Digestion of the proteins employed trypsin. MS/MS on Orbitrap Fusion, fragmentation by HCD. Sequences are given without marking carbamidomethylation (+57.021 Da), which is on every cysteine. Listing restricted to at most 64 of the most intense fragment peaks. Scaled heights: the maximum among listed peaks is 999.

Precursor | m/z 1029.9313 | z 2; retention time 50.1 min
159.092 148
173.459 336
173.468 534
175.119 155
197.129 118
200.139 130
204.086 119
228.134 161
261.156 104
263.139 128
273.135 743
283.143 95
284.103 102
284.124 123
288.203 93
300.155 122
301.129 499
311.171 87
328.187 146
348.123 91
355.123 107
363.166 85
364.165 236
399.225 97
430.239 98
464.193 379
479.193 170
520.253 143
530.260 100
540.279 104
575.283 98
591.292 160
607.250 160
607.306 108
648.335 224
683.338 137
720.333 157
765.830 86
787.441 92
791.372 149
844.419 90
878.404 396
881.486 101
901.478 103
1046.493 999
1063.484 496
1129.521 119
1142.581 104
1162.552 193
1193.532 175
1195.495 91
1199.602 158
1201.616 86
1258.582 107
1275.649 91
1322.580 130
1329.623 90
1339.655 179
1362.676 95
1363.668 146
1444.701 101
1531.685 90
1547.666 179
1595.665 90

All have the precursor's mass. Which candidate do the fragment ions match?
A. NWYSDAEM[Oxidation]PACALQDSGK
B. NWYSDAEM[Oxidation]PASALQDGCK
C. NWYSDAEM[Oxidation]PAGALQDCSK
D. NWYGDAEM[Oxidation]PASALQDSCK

B, i.e. NWYSDAEM[Oxidation]PASALQDGCK.

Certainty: high
Matched peaks:
159.092 → immonium W
273.135 → a2
284.103 → b2-17
301.129 → b2
348.123 → int(AEM[Oxidation])
364.165 → y3
464.193 → b3
479.193 → y4
607.250 → y5
720.333 → y6
791.372 → y7
878.404 → y8
1046.493 → y10
1193.532 → y11
1258.582 → y12-64
1322.580 → y12
1595.665 → y15